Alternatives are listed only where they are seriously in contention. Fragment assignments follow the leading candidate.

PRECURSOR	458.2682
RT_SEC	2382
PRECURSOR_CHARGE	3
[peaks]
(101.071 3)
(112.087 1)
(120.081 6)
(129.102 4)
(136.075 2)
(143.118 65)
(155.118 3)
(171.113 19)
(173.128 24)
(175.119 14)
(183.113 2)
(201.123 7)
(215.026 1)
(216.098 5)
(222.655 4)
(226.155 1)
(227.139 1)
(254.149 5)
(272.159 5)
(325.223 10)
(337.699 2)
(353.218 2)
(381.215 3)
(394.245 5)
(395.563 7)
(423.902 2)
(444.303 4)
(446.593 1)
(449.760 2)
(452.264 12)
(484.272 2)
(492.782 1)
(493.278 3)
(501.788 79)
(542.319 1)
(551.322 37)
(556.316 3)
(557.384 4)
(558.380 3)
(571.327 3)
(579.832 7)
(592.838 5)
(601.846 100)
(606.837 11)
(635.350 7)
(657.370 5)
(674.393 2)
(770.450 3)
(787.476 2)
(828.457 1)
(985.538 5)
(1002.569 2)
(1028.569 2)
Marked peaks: immonium Q = 101.071 | immonium R-NH3 = 112.087 | a2 = 143.118 | b2 = 171.113 | internal TV-CO = 173.128 | y1 = 175.119 | internal TV-H2O = 183.113 | internal TV = 201.123 | internal SQ = 216.098 | y3^2+ = 222.655 | b3-H2O = 254.149 | b3 = 272.159 | y5^2+ = 337.699 | b4-H2O = 353.218 | y6^2+ = 394.245 | y3 = 444.303 | y7-NH3^2+ = 449.760 | parent-H2O^3+ = 452.264 | y8-H2O^2+ = 492.782 | y8-NH3^2+ = 493.278 | y8^2+ = 501.788 | y9-H2O^2+ = 542.319 | y9^2+ = 551.322 | y4-NH3 = 556.316 | y10-H2O^2+ = 592.838 | y10^2+ = 601.846 | y5-NH3 = 657.370 | y5 = 674.393 | y6-NH3 = 770.450 | y6 = 787.476 | y8-NH3 = 985.538 | y8 = 1002.569
Candidate peptides:
1. GLTVSQLTELRR	firm, 99%
Modifications: none
Theoretical neutral mass: 1371.7834 Da
Precursor mass error: -0.5 ppm
Backbone bonds with an ion: 7 of 11
Protein: Large ribosomal subunit protein uL10 (rplJ, Q0RRT3)
Position in protein: 30-41
Taxon: Frankia alni
Precursor neutral mass: 1371.783 Da
Residues the ladder does not order: G1-L2, S5-Q6, T8-E9, L10-R11

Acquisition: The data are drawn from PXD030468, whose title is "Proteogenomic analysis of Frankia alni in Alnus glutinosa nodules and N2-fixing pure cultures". In terms of species, the sample is from Frankia alni. The sample: strain: ACN14a. For digestion, trypsin was used. Spectra from Q Exactive HF.